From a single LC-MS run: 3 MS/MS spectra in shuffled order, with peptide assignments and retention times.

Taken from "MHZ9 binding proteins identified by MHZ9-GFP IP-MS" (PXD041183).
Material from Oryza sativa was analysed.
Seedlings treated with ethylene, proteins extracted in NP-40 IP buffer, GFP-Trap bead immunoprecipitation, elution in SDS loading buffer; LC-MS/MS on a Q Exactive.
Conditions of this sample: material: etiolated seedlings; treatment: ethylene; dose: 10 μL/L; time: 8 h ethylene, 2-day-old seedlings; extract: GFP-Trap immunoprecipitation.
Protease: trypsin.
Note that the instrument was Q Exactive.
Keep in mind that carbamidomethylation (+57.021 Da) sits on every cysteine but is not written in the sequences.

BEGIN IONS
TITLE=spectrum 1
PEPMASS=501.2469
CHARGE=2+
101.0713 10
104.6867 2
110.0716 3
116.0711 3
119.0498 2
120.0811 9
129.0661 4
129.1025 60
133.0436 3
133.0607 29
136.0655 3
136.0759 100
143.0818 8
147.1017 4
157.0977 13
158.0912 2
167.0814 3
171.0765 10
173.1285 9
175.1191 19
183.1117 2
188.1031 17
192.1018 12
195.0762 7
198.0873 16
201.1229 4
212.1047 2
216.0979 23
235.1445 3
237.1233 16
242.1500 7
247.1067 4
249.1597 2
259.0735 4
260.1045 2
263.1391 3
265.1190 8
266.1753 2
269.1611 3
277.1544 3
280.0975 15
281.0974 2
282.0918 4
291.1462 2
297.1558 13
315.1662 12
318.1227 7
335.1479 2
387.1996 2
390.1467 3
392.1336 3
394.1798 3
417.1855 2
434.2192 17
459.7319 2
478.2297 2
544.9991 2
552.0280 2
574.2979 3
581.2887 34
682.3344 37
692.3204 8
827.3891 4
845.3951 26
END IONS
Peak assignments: imm. F = 120.0811 | a2 = 129.1025 | imm. C(cam) = 133.0436 | imm. Y = 136.0759 | b2 = 157.0977 | y1-NH3 = 158.0912 | y1 = 175.1191 | internal-VY-CO = 235.1445 | internal-YT-CO = 237.1233 | internal-YT-H2O = 247.1067 | internal-VC = 260.1045 | internal-VY = 263.1391 | internal-YT = 265.1190 | y4++ = 291.1462 | y2-NH3 = 318.1227 | y2 = 335.1479 | y3-NH3 = 417.1855 | y3 = 434.2192 | y4 = 581.2887 | y5 = 682.3344 | b7 = 827.3891 | y6 = 845.3951
ID: GVYTFVCR (99%)
Recorded at 34.3 min

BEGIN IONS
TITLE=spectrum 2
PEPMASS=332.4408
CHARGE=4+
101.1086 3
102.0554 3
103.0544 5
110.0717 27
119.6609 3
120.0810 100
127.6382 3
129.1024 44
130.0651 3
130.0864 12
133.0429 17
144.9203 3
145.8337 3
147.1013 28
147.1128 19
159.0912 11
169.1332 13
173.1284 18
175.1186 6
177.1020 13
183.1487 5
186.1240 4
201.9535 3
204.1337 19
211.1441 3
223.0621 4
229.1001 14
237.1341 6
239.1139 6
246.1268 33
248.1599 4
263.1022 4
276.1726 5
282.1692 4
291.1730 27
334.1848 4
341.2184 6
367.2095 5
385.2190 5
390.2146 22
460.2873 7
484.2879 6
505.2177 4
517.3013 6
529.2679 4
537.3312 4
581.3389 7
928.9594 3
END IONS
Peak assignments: imm. K = 101.1086 | imm. E = 102.0554 | imm. H = 110.0717 | imm. F = 120.0810 | y1-H2O = 129.1024 | y1-NH3 = 130.0864 | y1 = 147.1128 | y2 = 248.1599 | b2 = 276.1726 | y5-H2O++ = 282.1692 | y5++ = 291.1730 | internal-PVH = 334.1848 | y3-H2O = 367.2095 | y3 = 385.2190 | y4 = 484.2879 | y5 = 581.3389
ID: FKEEIVPVHTK (99%)
Recorded at 26.2 min

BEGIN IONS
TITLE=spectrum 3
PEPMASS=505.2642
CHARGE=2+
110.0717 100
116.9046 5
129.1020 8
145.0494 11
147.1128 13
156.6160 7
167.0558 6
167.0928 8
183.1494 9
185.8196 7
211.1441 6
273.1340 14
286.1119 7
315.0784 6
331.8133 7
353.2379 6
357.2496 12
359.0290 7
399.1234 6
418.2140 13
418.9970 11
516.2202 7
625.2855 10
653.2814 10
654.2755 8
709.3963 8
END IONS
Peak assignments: imm. H = 110.0717 | y1-H2O = 129.1020 | y1 = 147.1128 | internal-PI-CO = 183.1494 | internal-PI = 211.1441 | a2 = 273.1340 | y3 = 357.2496 | b4 = 516.2202 | a5 = 625.2855 | b5 = 653.2814 | y6 = 709.3963
ID: HYSQHPIK (90%)
Recorded at 9.5 min